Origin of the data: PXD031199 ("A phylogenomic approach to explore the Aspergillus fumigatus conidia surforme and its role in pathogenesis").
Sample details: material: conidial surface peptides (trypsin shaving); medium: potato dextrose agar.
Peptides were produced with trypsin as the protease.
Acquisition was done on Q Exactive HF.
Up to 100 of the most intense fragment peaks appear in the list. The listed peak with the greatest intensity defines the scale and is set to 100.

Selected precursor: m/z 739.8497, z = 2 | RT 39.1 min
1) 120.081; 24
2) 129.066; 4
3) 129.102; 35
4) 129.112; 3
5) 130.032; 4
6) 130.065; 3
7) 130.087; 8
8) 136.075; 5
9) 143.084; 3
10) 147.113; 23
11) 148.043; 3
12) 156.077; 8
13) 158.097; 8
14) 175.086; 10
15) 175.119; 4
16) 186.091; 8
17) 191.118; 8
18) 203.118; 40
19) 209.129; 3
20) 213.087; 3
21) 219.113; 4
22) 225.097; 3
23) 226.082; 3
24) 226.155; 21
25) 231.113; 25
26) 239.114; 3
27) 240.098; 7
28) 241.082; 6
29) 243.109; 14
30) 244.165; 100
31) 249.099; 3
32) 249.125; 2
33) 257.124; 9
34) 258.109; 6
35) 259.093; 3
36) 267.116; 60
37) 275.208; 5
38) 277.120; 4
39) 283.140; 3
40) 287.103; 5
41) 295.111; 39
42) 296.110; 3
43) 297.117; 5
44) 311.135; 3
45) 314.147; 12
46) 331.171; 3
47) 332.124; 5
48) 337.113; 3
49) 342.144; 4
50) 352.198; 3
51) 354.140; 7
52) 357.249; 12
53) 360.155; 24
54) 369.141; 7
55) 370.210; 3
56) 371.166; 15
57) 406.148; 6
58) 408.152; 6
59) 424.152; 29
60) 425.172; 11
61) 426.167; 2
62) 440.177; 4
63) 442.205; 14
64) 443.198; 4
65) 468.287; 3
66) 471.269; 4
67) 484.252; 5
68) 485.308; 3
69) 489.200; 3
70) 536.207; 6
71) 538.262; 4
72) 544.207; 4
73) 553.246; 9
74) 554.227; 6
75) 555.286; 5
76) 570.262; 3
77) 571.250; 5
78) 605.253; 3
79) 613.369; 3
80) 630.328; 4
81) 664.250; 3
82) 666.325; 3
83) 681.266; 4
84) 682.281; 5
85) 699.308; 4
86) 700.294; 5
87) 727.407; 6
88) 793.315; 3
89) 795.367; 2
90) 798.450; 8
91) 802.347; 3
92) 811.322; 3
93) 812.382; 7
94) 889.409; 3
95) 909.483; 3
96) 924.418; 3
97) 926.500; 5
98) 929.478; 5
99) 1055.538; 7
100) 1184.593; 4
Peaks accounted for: {"120.08": "imm(F)", "129.10": "y1-H2O", "130.09": "y1-NH3", "147.11": "y1", "226.16": "y2-H2O", "231.11": "b2-CH4SO", "240.10": "internal EQ-H2O", "241.08": "internal EE-H2O", "243.11": "internal NQ", "244.17": "y2", "249.13": "internal FE-CO", "257.12": "internal QQ", "258.11": "internal EQ", "259.09": "internal EE", "267.12": "a2", "277.12": "internal FE", "295.11": "b2", "314.15": "internal QAN", "357.25": "y3", "360.16": "b3-CH4SO", "370.21": "internal QQI", "371.17": "internal NQQ", "406.15": "b3-H2O", "424.15": "b3", "442.21": "internal QANQ", "468.29": "y4-NH3", "484.25": "internal NQQI", "485.31": "y4", "489.20": "b4-CH4SO", "613.37": "y5", "666.33": "y11++", "681.27": "b5", "727.41": "y6", "798.45": "y7", "909.48": "y8-NH3", "926.50": "y8", "1055.54": "y9", "1184.59": "y10"}
Call: M[Oxidation]FEEQANQQIPK
Probability: 99%
Monoisotopic mass: 1477.6871 Da; Error: -1.5 ppm; Intensity explained: 64%; Order not fixed by the main ion series: none